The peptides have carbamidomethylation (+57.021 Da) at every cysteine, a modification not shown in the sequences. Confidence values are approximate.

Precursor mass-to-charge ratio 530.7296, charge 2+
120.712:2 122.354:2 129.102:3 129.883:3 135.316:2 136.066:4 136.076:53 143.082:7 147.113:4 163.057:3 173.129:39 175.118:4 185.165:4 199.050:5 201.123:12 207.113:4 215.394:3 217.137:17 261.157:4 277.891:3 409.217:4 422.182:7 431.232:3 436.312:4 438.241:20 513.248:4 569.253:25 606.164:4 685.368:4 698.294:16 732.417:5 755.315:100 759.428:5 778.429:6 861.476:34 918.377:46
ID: AAYGEFCSR - high
Mods: only the fixed ones
Chemical formula: C45H65N13O15S
Calculated mass: 1059.4444 Da
Mass error: +0.3 ppm
Share of listed intensity explained: 55%
Cleavages seen: 6 of 8
Residues the ladder does not order: C7-S8
Marked peaks: y1 +R 175.118, y3 +CS 422.182, y4 +F 569.253, y5 +E 698.294, y6 +G 755.315, y7 +Y 918.377, b2 +AA 143.082, imm Y 136.076

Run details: Species listed for the study: Spodoptera frugiperda and Trichoplusia ni. Conditions of this sample: strain: High Five; material: cells; extract: tryptic peptides, high pH reversed-phase prefractionated; method: MaxQuant Andromeda peak list, HCD FTMS. Proteins were subjected to digestion with trypsin. Processing: isotope clusters collapsed and converted to charge 1; other peaks left as measured.